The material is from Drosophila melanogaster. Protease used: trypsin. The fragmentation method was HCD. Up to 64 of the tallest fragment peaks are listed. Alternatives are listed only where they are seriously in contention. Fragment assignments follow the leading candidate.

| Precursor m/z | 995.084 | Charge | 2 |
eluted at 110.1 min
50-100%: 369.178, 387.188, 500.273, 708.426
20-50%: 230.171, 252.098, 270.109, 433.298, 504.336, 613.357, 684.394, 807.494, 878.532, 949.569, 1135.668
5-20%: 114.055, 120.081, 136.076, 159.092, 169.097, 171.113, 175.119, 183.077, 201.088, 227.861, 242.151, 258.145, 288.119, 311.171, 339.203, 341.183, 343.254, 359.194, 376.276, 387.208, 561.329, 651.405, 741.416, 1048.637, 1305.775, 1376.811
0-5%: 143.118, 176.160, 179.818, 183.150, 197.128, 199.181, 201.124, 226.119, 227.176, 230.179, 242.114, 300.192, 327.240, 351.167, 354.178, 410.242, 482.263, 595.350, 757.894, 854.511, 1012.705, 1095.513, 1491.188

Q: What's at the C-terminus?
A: Lysine, K.

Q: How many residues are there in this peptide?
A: 19 amino acid residues.

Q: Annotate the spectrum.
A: 376.276 (y_1 +K[+229.1629]), 433.298 (y_2 +G), 504.336 (y_3 +A), 651.405 (y_4 +F), 708.426 (y_5 +G), 807.494 (y_6 +V), 878.532 (y_7 +A), 949.569 (y_8 +A), 1048.637 (y_9 +V), 1135.668 (y_10 +S), 1305.775 (y_12 +GL), 1376.811 (y_13 +A), 114.055 (b_1 +[+42.0106]-A), 201.088 (b_2 +S), 288.119 (b_3 +S), 387.188 (b_4 +V), 500.273 (b_5 +I), 613.357 (b_6 +L), 684.394 (b_7 +A), 741.416 (b_8 +G), 183.077 (b_2-H2O), 270.109 (b_3-H2O), 369.178 (b_4-H2O), 482.263 (b_5-H2O), 595.350 (b_6-H2O), 359.194 (a_4), 143.118 (internal GL-CO), 171.113 (internal GL), 199.181 (internal IL-CO), 201.124 (internal LS), 227.176 (internal IL), 242.151 (internal LAG), 258.145 (internal GLS), 300.192 (internal SVI), 120.081 (immonium F), 230.171 (cleaved tag)

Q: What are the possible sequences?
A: [+42.0106]-ASSVILAGLSVAAVGFAGK[+229.1629], probability 0.99

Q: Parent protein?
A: Mitochondrial import inner membrane translocase subunit TIM14 (Tim14, Q9VTJ8), residues 2 to 20.

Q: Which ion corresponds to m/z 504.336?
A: Ion y_3 is the peak at m/z 504.336: the last 3 residues (AGK), charge 1+.